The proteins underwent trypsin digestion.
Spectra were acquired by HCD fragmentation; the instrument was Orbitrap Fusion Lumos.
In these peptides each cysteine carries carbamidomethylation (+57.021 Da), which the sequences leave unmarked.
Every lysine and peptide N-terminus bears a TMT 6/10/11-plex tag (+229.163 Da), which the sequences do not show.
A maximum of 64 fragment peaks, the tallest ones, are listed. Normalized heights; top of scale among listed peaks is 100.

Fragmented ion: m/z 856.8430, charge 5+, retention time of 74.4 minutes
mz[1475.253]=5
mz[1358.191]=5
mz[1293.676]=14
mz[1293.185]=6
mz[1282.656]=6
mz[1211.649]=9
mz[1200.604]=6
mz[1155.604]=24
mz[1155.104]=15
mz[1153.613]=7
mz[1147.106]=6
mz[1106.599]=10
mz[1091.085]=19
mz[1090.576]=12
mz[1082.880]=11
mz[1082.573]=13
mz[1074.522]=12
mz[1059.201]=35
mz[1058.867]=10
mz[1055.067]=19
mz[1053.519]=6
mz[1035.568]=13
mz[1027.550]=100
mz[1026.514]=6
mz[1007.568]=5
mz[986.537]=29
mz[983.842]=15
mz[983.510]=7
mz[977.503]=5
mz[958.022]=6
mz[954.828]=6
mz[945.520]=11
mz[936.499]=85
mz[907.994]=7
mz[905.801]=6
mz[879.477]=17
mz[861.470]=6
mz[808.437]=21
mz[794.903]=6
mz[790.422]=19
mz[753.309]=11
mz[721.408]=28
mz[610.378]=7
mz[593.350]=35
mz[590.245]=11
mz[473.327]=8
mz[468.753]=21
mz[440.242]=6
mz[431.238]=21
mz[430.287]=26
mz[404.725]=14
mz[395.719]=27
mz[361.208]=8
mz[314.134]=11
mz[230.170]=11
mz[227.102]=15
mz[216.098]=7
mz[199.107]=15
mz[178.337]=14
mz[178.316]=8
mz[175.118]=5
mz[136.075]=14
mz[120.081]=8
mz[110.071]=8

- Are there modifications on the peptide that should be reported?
  Nope.

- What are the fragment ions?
  y1 +R (175.118), y9 (1027.550), y16^2 (958.022), y17^2 +G (986.537), y18^2 +H (1055.067), y19^2 +A (1090.576), y20^2 +E (1155.104), y21^2 +I (1211.649), y22^2 +Y (1293.185), y25^3 +SFE (983.510), y26^3 +E (1026.514), y27^3 +P (1058.867), b2 +SL (430.287), b3 +Y (593.350), b4 +Q (721.408), b5 +S (808.437), b6 +A (879.477), b7 +G (936.499), b8 +V (1035.568), b9 +A (1106.599), b5-18 (790.422), b6-18 (861.470), a8 (1007.568), PE-28 internal (199.107), QS internal (216.098), PE internal (227.102), PES internal (314.134), PESFE internal (590.245), PESFEY internal (753.309), Imm-H (110.071), Imm-F (120.081), Imm-Y (136.075), cleaved tag (230.170), y25^3 13C (983.842), y27^3 13C (1059.201), y19^2 13C (1091.085), y20^2 13C (1155.604), y22^2 13C (1293.676)

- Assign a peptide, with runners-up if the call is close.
  SLYQSAGVAPESFEYIEAHGTGTKVGDPQELNGITR (confident)

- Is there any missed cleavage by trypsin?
  1, C-terminal to K24.